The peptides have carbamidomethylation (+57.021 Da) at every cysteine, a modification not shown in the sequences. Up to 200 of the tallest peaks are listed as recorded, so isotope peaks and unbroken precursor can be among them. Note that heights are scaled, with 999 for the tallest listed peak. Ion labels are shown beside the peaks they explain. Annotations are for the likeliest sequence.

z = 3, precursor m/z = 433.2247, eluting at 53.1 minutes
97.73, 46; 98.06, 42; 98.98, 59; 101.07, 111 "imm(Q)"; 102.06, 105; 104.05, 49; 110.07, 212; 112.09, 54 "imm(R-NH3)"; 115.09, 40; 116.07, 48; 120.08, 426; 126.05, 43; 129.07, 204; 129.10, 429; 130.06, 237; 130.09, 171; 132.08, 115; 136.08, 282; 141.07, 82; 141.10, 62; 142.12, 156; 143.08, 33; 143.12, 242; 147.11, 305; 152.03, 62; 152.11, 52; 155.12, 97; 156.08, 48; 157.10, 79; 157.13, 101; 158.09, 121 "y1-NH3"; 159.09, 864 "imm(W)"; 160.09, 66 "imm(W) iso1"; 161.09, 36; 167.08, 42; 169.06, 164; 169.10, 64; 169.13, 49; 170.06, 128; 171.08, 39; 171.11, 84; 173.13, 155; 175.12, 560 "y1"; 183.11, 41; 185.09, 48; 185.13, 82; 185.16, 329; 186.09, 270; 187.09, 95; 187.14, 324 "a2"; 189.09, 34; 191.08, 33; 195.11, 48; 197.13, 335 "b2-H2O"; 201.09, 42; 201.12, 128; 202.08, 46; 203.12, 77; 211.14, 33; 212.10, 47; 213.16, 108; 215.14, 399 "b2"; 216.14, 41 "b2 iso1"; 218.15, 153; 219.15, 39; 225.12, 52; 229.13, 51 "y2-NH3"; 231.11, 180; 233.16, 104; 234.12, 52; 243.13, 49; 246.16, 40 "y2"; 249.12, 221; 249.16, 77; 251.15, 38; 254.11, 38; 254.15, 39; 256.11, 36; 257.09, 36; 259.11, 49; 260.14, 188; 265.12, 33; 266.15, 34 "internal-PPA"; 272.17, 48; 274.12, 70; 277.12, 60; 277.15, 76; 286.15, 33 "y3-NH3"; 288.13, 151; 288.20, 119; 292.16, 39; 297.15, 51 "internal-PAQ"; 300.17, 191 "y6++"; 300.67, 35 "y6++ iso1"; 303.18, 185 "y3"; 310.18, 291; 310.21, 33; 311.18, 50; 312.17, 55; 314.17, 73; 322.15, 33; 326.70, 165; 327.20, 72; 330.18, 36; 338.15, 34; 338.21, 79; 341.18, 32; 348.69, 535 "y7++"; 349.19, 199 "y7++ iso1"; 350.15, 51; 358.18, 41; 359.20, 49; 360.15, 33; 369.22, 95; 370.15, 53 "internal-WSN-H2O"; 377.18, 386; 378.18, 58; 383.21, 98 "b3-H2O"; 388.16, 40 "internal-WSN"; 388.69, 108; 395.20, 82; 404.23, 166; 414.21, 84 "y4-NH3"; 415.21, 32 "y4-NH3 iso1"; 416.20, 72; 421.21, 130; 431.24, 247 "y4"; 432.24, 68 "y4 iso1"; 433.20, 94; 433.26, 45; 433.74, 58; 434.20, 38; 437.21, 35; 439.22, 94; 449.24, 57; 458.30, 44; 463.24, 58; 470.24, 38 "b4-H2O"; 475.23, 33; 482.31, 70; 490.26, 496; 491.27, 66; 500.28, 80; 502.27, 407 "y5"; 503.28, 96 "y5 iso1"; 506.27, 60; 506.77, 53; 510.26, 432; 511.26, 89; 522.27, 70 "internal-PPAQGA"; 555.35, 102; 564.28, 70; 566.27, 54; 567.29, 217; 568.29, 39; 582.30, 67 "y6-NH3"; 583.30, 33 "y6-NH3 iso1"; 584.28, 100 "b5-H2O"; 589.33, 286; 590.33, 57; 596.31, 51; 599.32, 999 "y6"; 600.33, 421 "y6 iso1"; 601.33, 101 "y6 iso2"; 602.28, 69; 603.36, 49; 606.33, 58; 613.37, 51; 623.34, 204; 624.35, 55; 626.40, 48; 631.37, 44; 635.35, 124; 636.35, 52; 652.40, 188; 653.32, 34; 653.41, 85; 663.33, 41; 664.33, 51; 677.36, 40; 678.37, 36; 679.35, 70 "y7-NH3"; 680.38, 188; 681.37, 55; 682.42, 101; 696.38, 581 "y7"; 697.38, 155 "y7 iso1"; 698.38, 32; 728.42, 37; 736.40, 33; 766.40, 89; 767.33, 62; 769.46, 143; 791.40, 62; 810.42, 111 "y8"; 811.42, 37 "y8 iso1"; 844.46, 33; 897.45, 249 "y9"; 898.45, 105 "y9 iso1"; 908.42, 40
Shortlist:
- ITWSNPPAQGAR, probability 99%
Theoretical neutral mass: 1296.6575 Da | Error: -4.0 ppm | Intensity explained: 36% | Bond coverage: 10 of 11 | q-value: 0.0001 | Protein: Aspartate aminotransferase, cytoplasmic (Got1, P05201) | Order taken from the database: I1-T2

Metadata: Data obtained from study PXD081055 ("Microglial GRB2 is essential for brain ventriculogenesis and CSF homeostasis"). Biological source: Mus musculus. enzyme=trypsin. MS/MS on Q Exactive Plus, fragmentation by HCD.